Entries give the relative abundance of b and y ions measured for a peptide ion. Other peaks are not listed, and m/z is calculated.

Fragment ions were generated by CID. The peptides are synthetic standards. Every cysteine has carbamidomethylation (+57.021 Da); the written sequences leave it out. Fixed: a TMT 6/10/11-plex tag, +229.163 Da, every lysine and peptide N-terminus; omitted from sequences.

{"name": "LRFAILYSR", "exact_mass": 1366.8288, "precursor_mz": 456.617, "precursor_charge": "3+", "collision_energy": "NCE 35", "mz_array": [553.8498, 538.2984, 472.3181, 425.2143, 250.1813, 597.3658, 415.7761, 651.3824, 343.2543, 175.1190, 359.2341, 722.4196, 869.4880, 262.1510, 323.7155, 943.6290, 830.5450, 435.2476, 513.2982, 269.6528, 717.4609, 499.3554], "intensity_array": [100, 94, 77, 74, 64, 53, 36, 32, 23, 21, 21, 17, 17, 11, 11, 9, 8, 6, 6, 4, 4, 2], "ion": ["b7(2+)", "y4", "b6(2+)", "y3", "b2(2+)", "b8(2+)", "b5(2+)", "y5", "b1", "y1", "b4(2+)", "y6", "y7", "y2", "b3(2+)", "b6", "b5", "y7(2+)", "y8(2+)", "y4(2+)", "b4", "b2"]}

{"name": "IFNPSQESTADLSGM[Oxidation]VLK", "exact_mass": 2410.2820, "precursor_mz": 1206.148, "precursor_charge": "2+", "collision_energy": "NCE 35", "mz_array": [1419.6953, 604.3656, 992.6012, 1045.5516, 376.2757, 489.3598, 490.3227, 588.4282, 916.5090, 1107.6282, 1132.5836, 1178.6653, 1304.6685, 1366.7449, 1532.7794, 1807.9309, 788.4504, 879.5171, 1619.8114], "intensity_array": [100, 62, 62, 50, 25, 25, 25, 25, 25, 25, 25, 25, 25, 25, 25, 25, 12, 12, 12], "ion": ["b11", "b3", "y7", "b7", "y1", "y2", "b2", "y3", "b6", "y8", "b8", "y9", "b10", "y11", "b12", "y15", "b5", "y6", "b13"]}

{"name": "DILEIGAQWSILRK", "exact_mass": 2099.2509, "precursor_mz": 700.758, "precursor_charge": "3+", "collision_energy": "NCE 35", "mz_array": [878.5378, 345.1971, 376.2757, 821.9957, 862.9985, 571.3653, 870.5134, 813.4919, 644.3904, 458.2812, 532.3768, 615.8796, 645.4609, 765.4537, 1069.6091, 580.3611, 845.5770, 941.5505, 1031.6564, 516.3318, 1159.7148, 1287.7734, 1342.7205, 758.5450, 1255.6884, 1568.8885], "intensity_array": [100, 47, 39, 29, 29, 23, 23, 20, 18, 14, 14, 11, 11, 11, 9, 6, 6, 6, 6, 3, 3, 3, 3, 2, 2, 2], "ion": ["y13(2+)", "b1", "y1", "y12(2+)", "b13(2+)", "b3", "b6", "b5", "y9(2+)", "b2", "y2", "y8(2+)", "y3", "y11(2+)", "b8", "y7(2+)", "y5", "b7", "y6", "y6(2+)", "y7", "y9", "b10", "y4", "b9", "b12"]}

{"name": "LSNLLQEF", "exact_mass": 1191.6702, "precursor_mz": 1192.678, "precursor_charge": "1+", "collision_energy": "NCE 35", "mz_array": [1027.5985, 898.5559, 770.4974, 657.4133, 544.3292, 430.2863, 343.2543], "intensity_array": [100, 73, 65, 50, 27, 6, 2], "ion": ["b7", "b6", "b5", "b4", "b3", "b2", "b1"]}

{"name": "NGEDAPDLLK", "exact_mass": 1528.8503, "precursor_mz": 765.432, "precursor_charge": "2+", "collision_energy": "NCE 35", "mz_array": [645.3041, 885.5607, 602.4438, 928.4210, 814.5236, 716.3412, 376.2757, 530.2772, 1154.5891, 717.4708, 1000.5876, 489.3598, 1186.6517, 1041.5050, 344.2131, 401.2346, 813.3940, 1129.6302], "intensity_array": [100, 73, 57, 43, 24, 22, 18, 11, 11, 10, 8, 7, 7, 6, 5, 2, 1, 1], "ion": ["b4", "y6", "y3", "b7", "y5", "b5", "y1", "b3", "b9", "y4", "y7", "y2", "y9", "b8", "b1", "b2", "b6", "y8"]}

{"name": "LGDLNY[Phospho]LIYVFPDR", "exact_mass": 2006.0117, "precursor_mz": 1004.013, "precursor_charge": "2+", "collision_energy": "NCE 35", "mz_array": [515.3027, 1492.7236, 1473.7592, 534.2671, 1211.6274, 796.3988, 1374.6908, 985.4594, 633.3355, 1098.5433, 1620.8276, 387.1987, 1664.7720, 909.4828, 1832.9073, 628.3867, 1379.6395, 343.2543, 742.4297, 1022.5670, 1265.5966, 400.2757, 1607.7505, 804.3789, 832.8896, 690.3234], "intensity_array": [100, 82, 65, 57, 55, 54, 45, 41, 32, 27, 27, 22, 20, 19, 18, 15, 15, 13, 13, 11, 11, 10, 5, 2, 2, 1], "ion": ["b3", "y11", "b10", "y4", "b8", "y6", "b9", "b6", "y5", "b7", "b11", "y3", "y13", "y7", "b13", "b4", "y10", "b1", "b5", "y8", "y9", "b2", "y12", "y12(2+)", "y13(2+)", "y10(2+)"]}

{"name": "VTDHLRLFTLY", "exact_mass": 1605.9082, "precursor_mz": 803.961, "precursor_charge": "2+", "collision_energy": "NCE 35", "mz_array": [1062.6095, 545.3132, 713.4244, 656.3654, 639.8457, 1278.6841, 606.3585, 329.2386, 682.3721, 476.2823, 532.8243, 925.5505, 1177.6365, 430.2863, 812.4665, 1211.7098, 531.8083, 543.2813, 951.5573, 1064.6414, 398.2318, 589.3218, 1312.7574], "intensity_array": [100, 85, 49, 30, 21, 18, 17, 10, 10, 8, 6, 6, 5, 4, 4, 4, 2, 2, 2, 2, 1, 1, 1], "ion": ["y8", "b3", "b10(2+)", "y5", "y10(2+)", "y10", "b8(2+)", "b1", "b4", "b6(2+)", "b7(2+)", "y7", "y9", "b2", "y6", "b8", "y8(2+)", "y4", "b6", "b7", "b5(2+)", "y9(2+)", "b9"]}

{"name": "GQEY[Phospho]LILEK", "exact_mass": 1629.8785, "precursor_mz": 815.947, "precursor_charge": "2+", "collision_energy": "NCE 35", "mz_array": [376.2757, 618.4024, 1255.6173, 1013.4906, 505.3183, 1126.5747, 544.2928, 900.4066, 787.3225, 1087.6002, 731.4865, 415.2502, 844.5705, 287.1917, 1216.6428], "intensity_array": [100, 98, 98, 89, 82, 74, 51, 51, 44, 43, 38, 26, 23, 11, 10], "ion": ["y1", "y3", "b8", "b6", "y2", "b7", "b3", "b5", "b4", "y6", "y4", "b2", "y5", "b1", "y7"]}

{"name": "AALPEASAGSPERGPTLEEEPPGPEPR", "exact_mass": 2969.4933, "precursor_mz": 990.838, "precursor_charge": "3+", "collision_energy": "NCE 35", "mz_array": [749.3940, 1111.5605, 1243.5934, 1350.6536, 485.3285, 372.2444, 1130.5457, 711.4238, 733.8937, 878.4366, 1335.6539, 1504.7278, 1007.4792, 1084.5836, 1300.1354, 1310.6790, 301.2073, 555.2885, 782.4610, 869.4930, 940.5301, 1447.7063, 762.4044, 917.9966, 943.9658, 997.5516, 1095.0271, 1136.5219, 1237.1240, 1398.6981, 652.3413, 861.4547, 1015.9926, 1160.0869, 1195.0669, 1249.6060, 498.2671, 582.3813, 1051.5111, 1208.6133], "intensity_array": [100, 71, 51, 32, 28, 17, 15, 12, 11, 10, 10, 9, 8, 8, 8, 7, 5, 4, 4, 4, 4, 4, 3, 3, 3, 3, 3, 3, 3, 3, 2, 2, 2, 2, 2, 2, 1, 1, 1, 1], "ion": ["y7", "b20(2+)", "y24(2+)", "y12", "b3", "b2", "y22(2+)", "b5", "b13(2+)", "y8", "y26(2+)", "y14", "y9", "b10", "y25(2+)", "b12", "b1", "y5", "b6", "b7", "b8", "y13", "b14(2+)", "b17(2+)", "y17(2+)", "b9", "y21(2+)", "y10", "b23(2+)", "b26(2+)", "y6", "b16(2+)", "y19(2+)", "b21(2+)", "y23(2+)", "y11", "y4", "b4", "y20(2+)", "b22(2+)"]}

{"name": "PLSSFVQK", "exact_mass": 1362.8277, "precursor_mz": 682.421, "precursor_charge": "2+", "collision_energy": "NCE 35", "mz_array": [924.5352, 504.3343, 603.4027, 440.3070, 376.2757, 860.5079, 837.5032, 527.3391, 761.4395, 750.4711, 988.5665, 614.3711, 1037.6193, 327.2230], "intensity_array": [100, 88, 81, 77, 75, 75, 66, 64, 56, 47, 47, 46, 18, 2], "ion": ["y6", "y2", "y3", "b2", "y1", "b6", "y5", "b3", "b5", "y4", "b7", "b4", "y7", "b1"]}

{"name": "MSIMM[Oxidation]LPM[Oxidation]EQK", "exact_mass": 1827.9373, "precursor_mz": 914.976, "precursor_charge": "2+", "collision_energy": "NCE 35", "mz_array": [877.4651, 952.4868, 839.4026, 561.3268, 692.3672, 376.2757, 504.3343, 990.5491, 448.2427, 1268.6250], "intensity_array": [100, 83, 67, 50, 50, 33, 33, 33, 17, 17], "ion": ["y5", "b6", "b5", "b3", "b4", "y1", "y2", "y6", "b2", "y8"]}

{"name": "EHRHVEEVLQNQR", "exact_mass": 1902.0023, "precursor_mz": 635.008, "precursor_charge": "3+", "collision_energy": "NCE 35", "mz_array": [772.9056, 573.7963, 679.8726, 509.2750, 743.9019, 800.9233, 623.3305, 757.4315, 886.4741, 359.2128, 1015.5167, 864.9526, 658.3631, 496.2717, 545.2791, 1251.6440, 444.7537, 1114.5851, 326.6901, 395.2195, 652.3728, 417.2205, 888.5001, 1017.5427, 704.3762, 209.1139, 303.1775, 557.7962, 789.4318], "intensity_array": [100, 64, 38, 37, 37, 29, 28, 27, 27, 25, 22, 21, 20, 12, 11, 11, 9, 9, 7, 7, 6, 5, 4, 4, 3, 2, 2, 2, 2], "ion": ["y12(2+)", "b7(2+)", "b9(2+)", "b6(2+)", "b10(2+)", "b11(2+)", "b8(2+)", "y6", "y7", "b1", "y8", "b12(2+)", "y5", "b2", "y4", "y10", "b5(2+)", "y9", "b3(2+)", "b4(2+)", "b3", "y3", "b5", "b6", "y11(2+)", "y3(2+)", "y2", "y9(2+)", "b4"]}

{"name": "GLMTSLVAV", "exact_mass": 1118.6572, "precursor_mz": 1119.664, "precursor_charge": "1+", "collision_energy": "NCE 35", "mz_array": [833.4801, 931.5484, 832.4800, 720.3961, 719.3959, 1002.5855, 531.3162, 632.3639, 400.2757, 401.2758, 589.3555], "intensity_array": [100, 53, 38, 31, 19, 19, 11, 9, 4, 2, 2], "ion": ["y8", "b7", "b6", "y7", "b5", "b8", "b3", "b4", "b2", "y4", "y6"]}

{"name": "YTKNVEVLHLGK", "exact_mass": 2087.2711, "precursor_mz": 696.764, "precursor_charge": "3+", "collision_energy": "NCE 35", "mz_array": [597.3502, 646.8843, 771.9559, 433.2972, 965.5820, 703.4264, 546.3813, 828.4979, 683.4402, 376.2757, 796.5242, 426.2732, 798.0059, 1237.7466, 342.2237, 398.7657, 532.8289, 895.5927, 1405.8456, 848.5297, 857.0086, 483.2946, 619.3770, 1064.6505, 1193.6930, 1292.7615, 1024.6353, 393.2336, 448.3000, 851.5391, 494.2812, 562.3555, 512.8213, 1123.7036], "intensity_array": [100, 90, 89, 69, 59, 55, 52, 46, 39, 19, 18, 16, 16, 14, 13, 12, 12, 10, 10, 8, 8, 6, 5, 5, 5, 5, 4, 3, 3, 3, 2, 2, 1, 1], "ion": ["b6(2+)", "b7(2+)", "b9(2+)", "y2", "b4", "b8(2+)", "y3", "b10(2+)", "y4", "y1", "y5", "b3(2+)", "y10(2+)", "y9", "y4(2+)", "y5(2+)", "b5(2+)", "y6", "b8", "y11(2+)", "b11(2+)", "b4(2+)", "y9(2+)", "b5", "b6", "b7", "y7", "b1", "y6(2+)", "b3", "b2", "y8(2+)", "y7(2+)", "y8"]}